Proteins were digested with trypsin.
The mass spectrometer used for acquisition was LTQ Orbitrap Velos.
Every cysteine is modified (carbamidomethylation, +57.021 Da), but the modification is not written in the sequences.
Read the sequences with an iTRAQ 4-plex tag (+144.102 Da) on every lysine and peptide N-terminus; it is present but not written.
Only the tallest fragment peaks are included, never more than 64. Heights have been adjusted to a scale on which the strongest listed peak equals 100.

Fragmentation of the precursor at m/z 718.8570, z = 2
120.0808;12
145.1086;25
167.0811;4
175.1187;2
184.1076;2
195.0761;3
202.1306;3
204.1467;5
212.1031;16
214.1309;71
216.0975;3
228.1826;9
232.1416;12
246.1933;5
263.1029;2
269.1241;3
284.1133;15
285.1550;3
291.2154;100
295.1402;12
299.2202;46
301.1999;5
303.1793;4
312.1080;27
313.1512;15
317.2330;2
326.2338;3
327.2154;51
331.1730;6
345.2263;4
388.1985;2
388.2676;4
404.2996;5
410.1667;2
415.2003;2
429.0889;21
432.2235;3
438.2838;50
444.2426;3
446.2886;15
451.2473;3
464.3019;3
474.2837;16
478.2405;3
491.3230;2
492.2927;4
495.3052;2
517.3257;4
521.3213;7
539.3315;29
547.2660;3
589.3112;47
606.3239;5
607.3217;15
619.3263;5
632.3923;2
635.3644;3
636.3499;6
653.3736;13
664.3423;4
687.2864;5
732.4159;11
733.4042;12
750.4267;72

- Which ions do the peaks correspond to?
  [(291.2154, "y1 +K"), (438.2838, "y2 +F"), (539.3315, "y3 +T"), (653.3736, "y4 +N"), (750.4267, "y5 +P"), (312.1080, "b1 +S(ph)"), (687.2864, "b4 +IFD"), (521.3213, "y3-H2O"), (635.3644, "y4-H2O"), (636.3499, "y4-NH3"), (732.4159, "y5-H2O"), (733.4042, "y5-NH3"), (327.2154, "b2-H3PO4"), (474.2837, "b3-H3PO4"), (589.3112, "b4-H3PO4"), (284.1133, "a1"), (184.1076, "int PN-CO"), (212.1031, "int PN"), (216.0975, "int NT"), (263.1029, "int FD"), (295.1402, "int PNT-H2O"), (313.1512, "int PNT"), (120.0808, "imm. F"), (145.1086, "tag ion")]

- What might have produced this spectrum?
  S(ph)IFDPNTFK
Certainty: almost certain

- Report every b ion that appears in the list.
  b1 and b4.

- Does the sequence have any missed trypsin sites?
  Count: 0.

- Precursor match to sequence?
  By calculation the m/z is 718.8569, which means an error of +0.2 ppm.